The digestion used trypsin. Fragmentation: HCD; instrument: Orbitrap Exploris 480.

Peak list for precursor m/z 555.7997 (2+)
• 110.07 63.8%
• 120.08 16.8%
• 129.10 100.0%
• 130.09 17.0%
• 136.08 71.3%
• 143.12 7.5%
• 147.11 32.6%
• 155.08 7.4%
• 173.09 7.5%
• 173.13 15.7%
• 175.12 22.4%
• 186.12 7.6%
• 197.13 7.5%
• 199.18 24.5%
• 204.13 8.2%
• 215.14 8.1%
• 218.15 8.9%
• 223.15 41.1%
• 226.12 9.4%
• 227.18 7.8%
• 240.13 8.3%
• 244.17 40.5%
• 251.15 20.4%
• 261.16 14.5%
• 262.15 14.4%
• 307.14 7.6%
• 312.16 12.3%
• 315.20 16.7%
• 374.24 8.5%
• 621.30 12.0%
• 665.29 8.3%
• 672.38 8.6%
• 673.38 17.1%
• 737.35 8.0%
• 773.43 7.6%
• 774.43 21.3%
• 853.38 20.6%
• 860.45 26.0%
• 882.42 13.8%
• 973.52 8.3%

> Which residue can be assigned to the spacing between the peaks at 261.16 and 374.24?
The spacing of 113.08 matches leucine or isoleucine (L/I), whose residue mass is 113.08.

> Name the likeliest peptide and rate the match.
HIASDNVLGGK
Confidence in the match: secure
Could also be: n/a

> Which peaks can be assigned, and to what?
mz,ion
129.10,y1-H2O+
110.07,imm H
223.15,a2+
147.11,y1+
860.45,y9+
251.15,b2+
130.09,y1-NH3+
261.16,y3+
374.24,y4+
973.52,y10+
204.13,y2+
737.35,b7+
186.12,y2-H2O+